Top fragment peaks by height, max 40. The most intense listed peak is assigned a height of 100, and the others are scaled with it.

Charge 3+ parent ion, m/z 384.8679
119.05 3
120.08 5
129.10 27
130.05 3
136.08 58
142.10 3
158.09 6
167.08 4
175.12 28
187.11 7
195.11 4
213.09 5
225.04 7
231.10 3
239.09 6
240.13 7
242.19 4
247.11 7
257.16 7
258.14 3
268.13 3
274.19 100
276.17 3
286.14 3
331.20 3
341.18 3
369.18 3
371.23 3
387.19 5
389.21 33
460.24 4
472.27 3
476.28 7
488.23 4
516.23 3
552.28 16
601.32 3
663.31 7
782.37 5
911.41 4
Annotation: 175.12 y1+ +R | 274.19 y2+ +V | 389.21 y3+ +D | 195.11 y3++ | 552.28 y4+ +Y | 782.37 y6+ +TE | 911.41 y7+ +E | 242.19 b2+ +LK | 472.27 b4+ +ET | 601.32 b5+ +E | 158.09 y1-NH3+ | 257.16 y2-NH3+ | 268.13 y4-NH3++ | 663.31 y5-H2O+ | 213.09 int(ET-H2O) | 231.10 int(ET) | 240.13 int(KE-H2O) | 258.14 int(KE) | 488.23 int(KETE) | 136.08 imm. Y
Rank 1: LKETEYDVR, high
Elemental formula: C50H81N13O18 | Monoisotopic mass: 1151.5823 Da | Error: -0.3 ppm | Matched intensity: 74% | Cleavages seen: 7 of 8 | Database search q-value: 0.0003

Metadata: Source species: Mus musculus. Recorded for this sample: material: liver tissue; health: normal tissue. Cleaved with trypsin. The fragmentation method was HCD, and the measurements were made on Orbitrap Fusion.